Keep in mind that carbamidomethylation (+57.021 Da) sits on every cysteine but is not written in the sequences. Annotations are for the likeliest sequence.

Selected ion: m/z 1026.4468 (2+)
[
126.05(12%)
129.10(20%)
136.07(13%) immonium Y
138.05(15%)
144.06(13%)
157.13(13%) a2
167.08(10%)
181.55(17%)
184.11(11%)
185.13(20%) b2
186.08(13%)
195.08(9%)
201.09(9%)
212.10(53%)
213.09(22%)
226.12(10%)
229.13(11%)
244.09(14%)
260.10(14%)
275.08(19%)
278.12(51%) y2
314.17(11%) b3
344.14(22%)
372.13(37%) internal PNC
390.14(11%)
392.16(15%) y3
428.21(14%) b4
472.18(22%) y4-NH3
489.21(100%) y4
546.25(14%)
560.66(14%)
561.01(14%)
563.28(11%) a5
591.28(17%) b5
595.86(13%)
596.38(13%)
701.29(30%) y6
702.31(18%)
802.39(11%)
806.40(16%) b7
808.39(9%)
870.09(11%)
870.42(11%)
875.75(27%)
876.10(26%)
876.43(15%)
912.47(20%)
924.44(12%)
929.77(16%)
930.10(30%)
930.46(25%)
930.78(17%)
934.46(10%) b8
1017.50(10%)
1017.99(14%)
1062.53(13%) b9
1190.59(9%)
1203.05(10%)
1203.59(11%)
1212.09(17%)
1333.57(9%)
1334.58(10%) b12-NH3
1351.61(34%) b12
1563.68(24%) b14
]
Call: LAENYKSQQSSDPDPNCV, 99%
Precursor error: -5.4 ppm; Share of listed intensity explained: 40%; Backbone bonds with an ion: 11 of 17; Protein: Lactotransferrin (LTF, P02788); Location: 430-447; Species: Homo sapiens; Neutral mass: 2050.879 Da

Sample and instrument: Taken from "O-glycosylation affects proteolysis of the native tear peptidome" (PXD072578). Sampled organism(s): Homo sapiens. Recorded for this sample: material: tear fluid; extract: endogenous peptides (10 kDa filtrate). Take into account that no protease digestion was applied to these peptides. The mass spectrometer used was Orbitrap Eclipse, with HCD as the fragmentation method.